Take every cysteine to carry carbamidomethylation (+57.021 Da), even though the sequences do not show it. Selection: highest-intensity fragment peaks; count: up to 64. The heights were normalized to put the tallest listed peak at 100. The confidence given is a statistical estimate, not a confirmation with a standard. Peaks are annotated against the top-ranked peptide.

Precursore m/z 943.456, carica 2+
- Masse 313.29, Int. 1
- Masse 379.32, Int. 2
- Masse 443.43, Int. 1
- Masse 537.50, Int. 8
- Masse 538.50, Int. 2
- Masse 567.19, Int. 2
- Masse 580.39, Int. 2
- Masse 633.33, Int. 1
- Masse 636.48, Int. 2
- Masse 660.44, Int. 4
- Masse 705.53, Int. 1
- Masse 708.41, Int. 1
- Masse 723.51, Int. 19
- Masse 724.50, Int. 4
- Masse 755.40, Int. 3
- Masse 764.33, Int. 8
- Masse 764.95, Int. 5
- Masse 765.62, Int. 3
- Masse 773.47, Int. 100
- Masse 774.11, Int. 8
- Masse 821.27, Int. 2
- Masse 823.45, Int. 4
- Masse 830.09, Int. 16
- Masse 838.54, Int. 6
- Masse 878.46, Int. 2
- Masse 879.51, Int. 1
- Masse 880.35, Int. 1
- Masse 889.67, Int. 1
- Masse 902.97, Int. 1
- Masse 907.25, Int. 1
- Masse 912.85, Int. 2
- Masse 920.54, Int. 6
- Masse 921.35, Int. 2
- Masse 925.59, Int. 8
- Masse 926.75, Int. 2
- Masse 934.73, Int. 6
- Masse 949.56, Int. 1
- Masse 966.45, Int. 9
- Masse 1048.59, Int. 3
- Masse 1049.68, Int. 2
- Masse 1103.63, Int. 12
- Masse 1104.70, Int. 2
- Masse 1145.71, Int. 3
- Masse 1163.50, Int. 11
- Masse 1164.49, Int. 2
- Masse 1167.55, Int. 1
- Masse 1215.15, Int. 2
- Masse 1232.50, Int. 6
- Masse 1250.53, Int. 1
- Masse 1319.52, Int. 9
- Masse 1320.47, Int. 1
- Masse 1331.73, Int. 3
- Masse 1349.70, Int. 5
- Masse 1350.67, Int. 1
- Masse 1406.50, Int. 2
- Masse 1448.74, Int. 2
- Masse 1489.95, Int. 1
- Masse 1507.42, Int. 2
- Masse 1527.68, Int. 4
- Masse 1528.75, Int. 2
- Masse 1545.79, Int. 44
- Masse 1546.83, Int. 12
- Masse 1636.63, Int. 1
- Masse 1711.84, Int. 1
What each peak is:
  379.32 y3
  537.50 y5
  538.50 y5 13C
  660.44 y12++
  723.51 y7
  724.50 y7 13C
  755.40 a8
  764.33 y14-H2O++
  765.62 b8-H2O
  773.47 y14++
  830.09 y15++
  838.54 y8
  920.54 b9
  921.35 b9 13C
  934.73 precursor-H2O++
  966.45 y9
  1048.59 b10
  1049.68 b10 13C
  1103.63 y10
  1104.70 y10 13C
  1145.71 b11-H2O
  1163.50 b11
  1164.49 b11 13C
  1319.52 y12
  1320.47 y12 13C
  1331.73 b13-H2O
  1349.70 b13
  1350.67 b13 13C
  1448.74 y13
  1527.68 y14-H2O
  1545.79 y14
  1546.83 y14 13C
Match: AGVIPESEHQDSVGTFGR
Match confidence: secure
Lower-ranked matches: n/a
Mods: none; Calculated monoisotopic mass: 1884.8966 Da; Matched intensity: 82%; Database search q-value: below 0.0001; Neutral mass: 1884.897 Da; Order not fixed by the main ion series: A1-V3, S7-E8, S12-V13, G14-T15, F16-R18

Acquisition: Sample origin: Verticillium longisporum. Experimental condition: strain: Vl43; material: culture supernatant (exoproteome); medium: simulated xylem medium; time: 4 days in test medium after 4 days pre-culture. The protease here was trypsin. For these measurements the instrument was LTQ Orbitrap Velos and fragmentation was done by CID. Fragments were measured at unit resolution, so match them within 0.5 m/z.